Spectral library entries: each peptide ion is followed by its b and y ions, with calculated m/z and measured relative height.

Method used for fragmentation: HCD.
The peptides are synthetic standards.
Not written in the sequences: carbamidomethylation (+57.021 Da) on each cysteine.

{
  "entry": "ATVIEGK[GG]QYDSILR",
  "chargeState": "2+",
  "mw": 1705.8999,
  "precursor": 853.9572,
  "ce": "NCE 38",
  "data": {"173.09": [2500, "b2+"], "175.12": [2800, "y1+"], "272.16": [1400, "b3+"], "288.20": [1300, "y2+"], "385.24": [500, "b4+"], "401.29": [600, "y3+"], "488.32": [7300, "y4+"], "603.35": [2400, "y5+"], "766.41": [4199, "y6+"], "894.47": [5601, "y7+"], "1136.61": [1700, "y8+"], "1193.63": [10000, "y9+"], "1322.67": [8701, "y10+"], "1435.75": [3501, "y11+"], "1534.82": [500, "y12+"]}
}

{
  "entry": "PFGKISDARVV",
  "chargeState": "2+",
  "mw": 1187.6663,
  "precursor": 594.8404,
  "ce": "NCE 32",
  "data": {"118.09": [400, "y1+"], "217.15": [200, "y2+"], "245.13": [3701, "b2+"], "302.15": [2200, "b3+"], "430.24": [2400, "b4+"], "444.29": [8999, "y4+"], "472.78": [2200, "y9++"], "486.77": [900, "b9++"], "543.33": [1700, "b5+"], "546.31": [3601, "y10++"], "559.32": [1300, "y5+"], "646.35": [7998, "y6+"], "745.39": [1300, "b7+"], "759.44": [10000, "y7+"], "887.53": [1899, "y8+"], "944.55": [9800, "y9+"], "1091.62": [3201, "y10+"]}
}

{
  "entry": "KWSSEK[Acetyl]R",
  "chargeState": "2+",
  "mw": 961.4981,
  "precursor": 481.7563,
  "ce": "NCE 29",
  "data": {"175.12": [800, "y1+"], "315.18": [600, "b2+"], "345.22": [1600, "y2+"], "417.71": [100, "y6++"], "474.27": [300, "y3+"], "561.30": [1300, "y4+"], "618.29": [300, "b5+"], "648.33": [10000, "y5+"], "834.41": [9600, "y6+"]}
}

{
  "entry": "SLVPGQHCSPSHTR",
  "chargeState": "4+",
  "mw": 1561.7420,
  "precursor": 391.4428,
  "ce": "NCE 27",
  "data": {"175.12": [200, "y1+"], "201.12": [2900, "b2+"], "207.12": [200, "y3++"], "276.17": [300, "y2+"], "299.16": [700, "y5++"], "300.19": [200, "b3+"], "342.67": [200, "y6++"], "389.51": [300, "y10+++"], "413.23": [600, "y3+"], "421.86": [10000, "y11+++"], "422.69": [400, "y7++"], "454.88": [500, "y12+++"], "491.22": [1200, "y8++"], "500.26": [600, "y4+"], "583.76": [1899, "y10++"], "597.31": [2100, "y5+"], "632.29": [3101, "y11++"], "684.34": [800, "y6+"], "844.37": [600, "y7+"], "981.43": [200, "y8+"]}
}

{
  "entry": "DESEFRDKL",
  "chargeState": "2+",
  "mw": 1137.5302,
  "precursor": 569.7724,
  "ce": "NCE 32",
  "data": {"132.10": [700, "y1+"], "245.08": [5498, "b2+"], "260.20": [700, "y2+"], "332.11": [1100, "b3+"], "339.70": [200, "y5++"], "375.22": [200, "y3+"], "404.22": [200, "y6++"], "447.74": [3201, "y7++"], "461.15": [200, "b4+"], "504.23": [400, "b8++"], "512.26": [1300, "y8++"], "531.32": [1100, "y4+"], "678.39": [4199, "y5+"], "807.44": [2900, "y6+"], "879.35": [1200, "b7+"], "894.47": [10000, "y7+"], "1007.44": [900, "b8+"], "1023.51": [100, "y8+"]}
}

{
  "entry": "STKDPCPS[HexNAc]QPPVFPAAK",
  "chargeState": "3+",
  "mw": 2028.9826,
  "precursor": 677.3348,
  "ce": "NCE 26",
  "data": {"147.11": [400, "y1+"], "189.09": [500, "b2+"], "218.15": [100, "y2+"], "317.18": [200, "b3+"], "365.22": [400, "y7++"], "386.24": [2800, "y4+"], "393.68": [100, "b7++"], "413.74": [6699, "y8++"], "432.21": [4299, "b4+"], "533.31": [1100, "y5+"], "689.29": [3101, "b6+"], "729.43": [1600, "y7+"], "826.48": [10000, "y8+"], "921.46": [200, "y15++"], "954.54": [200, "y9+"]}
}

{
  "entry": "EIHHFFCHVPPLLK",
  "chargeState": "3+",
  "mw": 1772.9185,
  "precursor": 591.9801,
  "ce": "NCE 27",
  "data": {"147.11": [1700, "y1+"], "243.13": [200, "b2+"], "260.20": [700, "y2+"], "284.20": [500, "y5++"], "373.28": [100, "y3+"], "380.19": [1100, "b3+"], "402.26": [600, "y7++"], "406.20": [100, "b6++"], "470.33": [500, "y4+"], "482.28": [300, "y8++"], "486.21": [400, "b7++"], "517.25": [500, "b4+"], "554.74": [3999, "b8++"], "555.81": [400, "y9++"], "567.39": [10000, "y5+"], "604.28": [2200, "b9++"], "629.34": [1200, "y10++"], "652.80": [400, "b10++"], "664.32": [400, "b5+"], "666.45": [1500, "y6+"], "697.87": [3000, "y11++"], "701.33": [200, "b11++"], "757.87": [1300, "b12++"], "766.40": [1700, "y12++"], "803.51": [500, "y7+"], "811.39": [400, "b6+"], "814.41": [600, "b13++"], "963.54": [100, "y8+"], "971.42": [1100, "b7+"], "1108.48": [600, "b8+"], "1110.61": [200, "y9+"], "1207.55": [1400, "b9+"], "1257.68": [200, "y10+"]}
}

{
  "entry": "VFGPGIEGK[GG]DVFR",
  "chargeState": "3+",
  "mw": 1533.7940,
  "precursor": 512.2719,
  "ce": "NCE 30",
  "data": {"175.12": [1000, "y1+"], "247.14": [2000, "b2+"], "304.17": [600, "b3+"], "322.19": [1100, "y2+"], "389.71": [300, "y5++"], "418.22": [500, "y6++"], "421.26": [1400, "y3+"], "458.24": [200, "b5+"], "482.75": [300, "y7++"], "536.28": [2000, "y4+"], "539.29": [600, "y8++"], "567.80": [600, "y9++"], "571.32": [200, "b6+"], "607.31": [500, "b11++"], "616.33": [9302, "y10++"], "644.84": [10000, "y11++"], "718.37": [2500, "y12++"], "778.42": [600, "y5+"], "835.44": [4600, "y6+"], "964.48": [5898, "y7+"], "1077.57": [800, "y8+"], "1114.55": [200, "b10+"], "1134.59": [1600, "y9+"], "1231.64": [100, "y10+"]}
}